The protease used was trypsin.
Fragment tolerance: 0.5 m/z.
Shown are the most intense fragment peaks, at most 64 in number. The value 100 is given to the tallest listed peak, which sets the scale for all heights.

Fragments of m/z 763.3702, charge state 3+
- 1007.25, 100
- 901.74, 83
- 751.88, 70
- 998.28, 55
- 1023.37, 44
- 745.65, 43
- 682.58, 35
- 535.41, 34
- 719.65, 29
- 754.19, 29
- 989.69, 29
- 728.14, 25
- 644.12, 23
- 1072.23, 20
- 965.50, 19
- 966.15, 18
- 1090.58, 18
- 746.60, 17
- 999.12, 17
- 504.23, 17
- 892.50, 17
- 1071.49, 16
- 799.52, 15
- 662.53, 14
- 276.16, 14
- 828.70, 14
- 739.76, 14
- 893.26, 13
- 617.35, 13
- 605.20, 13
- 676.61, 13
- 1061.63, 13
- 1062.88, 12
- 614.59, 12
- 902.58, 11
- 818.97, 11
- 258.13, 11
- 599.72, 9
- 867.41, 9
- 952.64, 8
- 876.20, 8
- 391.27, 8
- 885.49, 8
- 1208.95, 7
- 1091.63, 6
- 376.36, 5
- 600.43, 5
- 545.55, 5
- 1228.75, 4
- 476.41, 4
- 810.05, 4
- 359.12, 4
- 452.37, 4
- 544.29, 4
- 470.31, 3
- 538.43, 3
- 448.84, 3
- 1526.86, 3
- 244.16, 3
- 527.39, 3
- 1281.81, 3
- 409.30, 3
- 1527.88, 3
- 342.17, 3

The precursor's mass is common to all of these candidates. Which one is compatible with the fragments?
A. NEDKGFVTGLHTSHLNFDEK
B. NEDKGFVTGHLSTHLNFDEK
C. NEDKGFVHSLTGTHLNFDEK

Select A (NEDKGFVTGLHTSHLNFDEK). Totals of matched b and y ions: 21 for A, 18 for B and 17 for C.

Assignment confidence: 99%
Peak labels:
mz,ion
244.16,b2
258.13,y2-H2O
276.16,y2
342.17,b3-NH3
359.12,b3
391.27,y3
470.31,b4-NH3
538.43,y4
544.29,b5
599.72,b11^2
614.59,y10^2
644.12,y17^3
682.58,y18^3
799.52,y14^2
810.05,b15-H2O^2
818.97,b15^2
867.41,b16-H2O^2 or b16-NH3^2
876.20,b16^2
885.49,y7-NH3
892.50,y16-H2O^2
901.74,y16^2
965.50,y17^2
989.69,y8
998.28,b18-H2O^2
1007.25,b18^2
1023.37,y18^2
1061.63,b10
1071.49,b19^2
1090.58,y9
1091.63,y9 13C
1281.81,b12-H2O